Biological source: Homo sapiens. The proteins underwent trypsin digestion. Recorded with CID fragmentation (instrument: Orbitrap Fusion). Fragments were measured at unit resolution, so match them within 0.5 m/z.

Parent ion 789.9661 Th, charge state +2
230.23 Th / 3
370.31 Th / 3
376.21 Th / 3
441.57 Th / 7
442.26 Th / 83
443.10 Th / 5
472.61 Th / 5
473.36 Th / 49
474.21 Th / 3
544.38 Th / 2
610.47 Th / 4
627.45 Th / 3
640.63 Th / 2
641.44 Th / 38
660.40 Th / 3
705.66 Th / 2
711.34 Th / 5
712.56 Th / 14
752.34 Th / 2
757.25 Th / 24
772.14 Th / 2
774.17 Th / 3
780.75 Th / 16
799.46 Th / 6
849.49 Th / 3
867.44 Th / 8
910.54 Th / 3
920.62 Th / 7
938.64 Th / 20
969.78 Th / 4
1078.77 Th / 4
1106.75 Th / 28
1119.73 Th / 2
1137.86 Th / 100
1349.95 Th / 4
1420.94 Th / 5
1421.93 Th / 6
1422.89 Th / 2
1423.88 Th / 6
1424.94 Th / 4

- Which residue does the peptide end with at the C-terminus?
  Lysine (K).

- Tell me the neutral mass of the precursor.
  1577.918 Da, where the mass equals 2 times (m/z − 1.00728).

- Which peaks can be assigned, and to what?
  y1 (376.21); b2 (442.26); b2 isotope (443.10); y2 (473.36); y2 isotope (474.21); y3 (544.38); b4 (610.47); y4 (641.44); y5 (712.56); b5 (780.75); y6 (799.46); b6-H2O (849.49); b6 (867.44); a7 (910.54); b7-H2O (920.62); b7 (938.64); y7 (969.78); a9 (1078.77); b9 (1106.75); y9-H2O (1119.73); y9 (1137.86)

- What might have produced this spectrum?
  1. (tmt)-PDPAK(ac)SAPAPK(tmt) - 0.99

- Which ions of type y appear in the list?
  y1, y2, y3, y4, y5, y6, y7 and y9.

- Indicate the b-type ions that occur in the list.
  b2, b4, b5, b6, b7 and b9.

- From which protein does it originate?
  Histone H2B type 1-H (H2BC9, Q93079), residues 2 to 12 (not unique: other genes encoding it, 2).

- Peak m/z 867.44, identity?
  m/z 867.44, ion b6, the first 6 residues (PDPAKS), charge 1+.